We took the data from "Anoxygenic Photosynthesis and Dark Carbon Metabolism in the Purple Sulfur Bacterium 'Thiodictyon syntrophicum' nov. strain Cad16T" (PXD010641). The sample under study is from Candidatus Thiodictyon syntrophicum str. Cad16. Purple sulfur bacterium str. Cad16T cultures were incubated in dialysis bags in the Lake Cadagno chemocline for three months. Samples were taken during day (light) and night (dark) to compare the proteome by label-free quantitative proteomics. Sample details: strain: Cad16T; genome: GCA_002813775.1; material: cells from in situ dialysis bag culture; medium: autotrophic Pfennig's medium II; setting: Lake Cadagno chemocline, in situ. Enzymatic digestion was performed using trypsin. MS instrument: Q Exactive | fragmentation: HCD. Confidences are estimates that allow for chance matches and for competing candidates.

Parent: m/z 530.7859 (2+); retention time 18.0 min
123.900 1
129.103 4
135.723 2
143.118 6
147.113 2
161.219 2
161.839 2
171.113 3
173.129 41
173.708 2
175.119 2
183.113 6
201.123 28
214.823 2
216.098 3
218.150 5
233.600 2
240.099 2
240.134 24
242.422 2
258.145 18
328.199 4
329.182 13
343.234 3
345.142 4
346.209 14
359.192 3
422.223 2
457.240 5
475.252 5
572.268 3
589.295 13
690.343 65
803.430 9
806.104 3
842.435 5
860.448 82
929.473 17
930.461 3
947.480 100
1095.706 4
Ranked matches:
1. ISGLTNEQAK - confident
Molecular formula: C44H77N13O17
Theoretical neutral mass: 1059.5560 Da
Source protein: Light-harvesting protein (THSYN_31000, A0A2K8UIG6)
Cleavage: one end was not made by the enzyme
Residues the ladder does not order: none
Fragment assignments:
123.900 1 ?
129.103 4 y1-H2O
135.723 2 ?
143.118 6 internal-GL-CO
147.113 2 y1
161.219 2 ?
161.839 2 ?
171.113 3 internal-GL
173.129 41 a2
173.708 2 ?
175.119 2 ?
183.113 6 b2-H2O
201.123 28 b2
214.823 2 ?
216.098 3 internal-TN
218.150 5 y2
233.600 2 ?
240.099 2 ?
240.134 24 b3-H2O
242.422 2 ?
258.145 18 b3
328.199 4 y3-H2O
329.182 13 y3-NH3
343.234 3 ?
345.142 4 internal-TNE
346.209 14 y3
359.192 3 internal-SGLT
422.223 2 ?
457.240 5 y4-H2O
475.252 5 y4
572.268 3 y5-NH3
589.295 13 y5
690.343 65 y6
803.430 9 y7
806.104 3 ?
842.435 5 y8-H2O
860.448 82 y8
929.473 17 y9-H2O
930.461 3 y9-NH3
947.480 100 y9
1095.706 4 ?